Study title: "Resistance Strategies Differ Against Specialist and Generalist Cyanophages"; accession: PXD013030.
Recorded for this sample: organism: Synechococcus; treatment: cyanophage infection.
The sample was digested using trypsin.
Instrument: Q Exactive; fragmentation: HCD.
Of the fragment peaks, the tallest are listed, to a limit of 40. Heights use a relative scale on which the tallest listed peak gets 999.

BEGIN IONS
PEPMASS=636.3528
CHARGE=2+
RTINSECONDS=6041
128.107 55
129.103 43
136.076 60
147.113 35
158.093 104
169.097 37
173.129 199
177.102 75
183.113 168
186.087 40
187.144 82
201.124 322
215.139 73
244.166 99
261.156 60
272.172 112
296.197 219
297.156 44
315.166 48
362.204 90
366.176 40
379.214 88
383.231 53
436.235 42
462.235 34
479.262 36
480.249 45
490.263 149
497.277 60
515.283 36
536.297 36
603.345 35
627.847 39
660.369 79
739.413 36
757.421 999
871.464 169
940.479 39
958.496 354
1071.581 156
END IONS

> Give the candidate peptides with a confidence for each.
- VTLSNPGLGATGGK (99%)

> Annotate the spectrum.
y9 at 757.421; y11 at 958.496; b2 at 201.124; b3-H2O at 296.197; a2 at 173.129; y10 at 871.464; b2-H2O at 183.113; y12 at 1071.581; y6 at 490.263; y4 at 362.204; y9^2+ at 379.214; TL-CO internal at 187.144; y8 at 660.369; TL internal at 215.139; b5-H2O at 497.277; y3 at 261.156; b4-H2O at 383.231; LSN internal at 315.166; LSN-H2O internal at 297.156; y1-H2O at 129.103; y10^2+ at 436.235; y11-H2O at 940.479; y9-H2O at 739.413; b5 at 515.283; y12^2+ at 536.297; y7 at 603.345; y1 at 147.113

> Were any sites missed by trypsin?
No, none.